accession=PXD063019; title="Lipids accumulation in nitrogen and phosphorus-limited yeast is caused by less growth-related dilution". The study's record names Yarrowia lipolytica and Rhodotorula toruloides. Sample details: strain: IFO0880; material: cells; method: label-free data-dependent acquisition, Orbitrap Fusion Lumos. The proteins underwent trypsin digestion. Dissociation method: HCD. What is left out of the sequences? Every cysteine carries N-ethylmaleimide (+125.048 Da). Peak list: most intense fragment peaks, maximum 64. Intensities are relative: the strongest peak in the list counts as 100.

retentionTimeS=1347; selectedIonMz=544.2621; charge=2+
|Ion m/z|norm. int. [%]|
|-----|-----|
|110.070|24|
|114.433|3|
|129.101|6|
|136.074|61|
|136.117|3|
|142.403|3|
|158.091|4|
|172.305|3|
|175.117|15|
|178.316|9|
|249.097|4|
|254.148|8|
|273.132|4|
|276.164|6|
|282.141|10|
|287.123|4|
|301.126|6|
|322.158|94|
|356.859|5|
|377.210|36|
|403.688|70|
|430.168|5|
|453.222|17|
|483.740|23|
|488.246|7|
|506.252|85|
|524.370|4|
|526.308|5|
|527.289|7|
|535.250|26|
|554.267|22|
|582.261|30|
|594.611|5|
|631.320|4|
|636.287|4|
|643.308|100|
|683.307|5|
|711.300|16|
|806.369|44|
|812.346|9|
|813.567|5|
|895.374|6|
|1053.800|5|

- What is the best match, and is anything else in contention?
  1) [Gln->pyro-Glu]-QAVYHETTR: 99%

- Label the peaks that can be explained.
  110.070 [H immonium]; 136.074 [Y immonium]; 158.091 [y1-NH3]; 175.117 [y1]; 254.148 [a3]; 273.132 [internal YH-CO]; 276.164 [y2]; 282.141 [b3]; 301.126 [internal YH]; 322.158 [y5(2+)]; 377.210 [y3]; 403.688 [y6(2+)]; 430.168 [internal YHE]; 453.222 [y7(2+)]; 488.246 [y4-H2O]; 506.252 [y4]; 535.250 [prec-H2O(2+)]; 554.267 [a5]; 582.261 [b5]; 643.308 [y5]; 683.307 [a6]; 711.300 [b6]; 806.369 [y6]; 812.346 [b7]